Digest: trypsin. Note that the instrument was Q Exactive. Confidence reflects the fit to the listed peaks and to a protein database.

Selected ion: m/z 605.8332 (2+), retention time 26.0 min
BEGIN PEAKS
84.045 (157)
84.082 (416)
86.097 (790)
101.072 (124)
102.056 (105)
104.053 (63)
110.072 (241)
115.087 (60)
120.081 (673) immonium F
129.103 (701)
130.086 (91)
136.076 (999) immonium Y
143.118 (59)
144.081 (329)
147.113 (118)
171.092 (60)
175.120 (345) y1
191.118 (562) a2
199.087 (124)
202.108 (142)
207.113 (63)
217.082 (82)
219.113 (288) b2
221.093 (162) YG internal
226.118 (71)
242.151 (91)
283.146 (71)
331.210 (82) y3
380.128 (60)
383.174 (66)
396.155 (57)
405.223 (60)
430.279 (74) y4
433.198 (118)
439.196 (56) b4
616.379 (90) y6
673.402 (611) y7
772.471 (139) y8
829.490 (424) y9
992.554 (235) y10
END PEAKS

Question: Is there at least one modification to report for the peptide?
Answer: The answer is no.

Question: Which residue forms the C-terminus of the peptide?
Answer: Arginine, written R.

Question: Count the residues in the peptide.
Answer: 12 residues long.

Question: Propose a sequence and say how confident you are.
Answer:
1. AFYGVGSVVGVR (very high)

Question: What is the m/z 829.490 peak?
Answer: The peak at m/z 829.490 belongs to y9, i.e. the last 9 residues (GVGSVVGVR), charge 1+.

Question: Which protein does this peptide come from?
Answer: Lipoprotein (NITMOv2_3178, A0A0K2GG27), residues 48 to 59.

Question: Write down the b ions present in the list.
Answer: b2 and b4.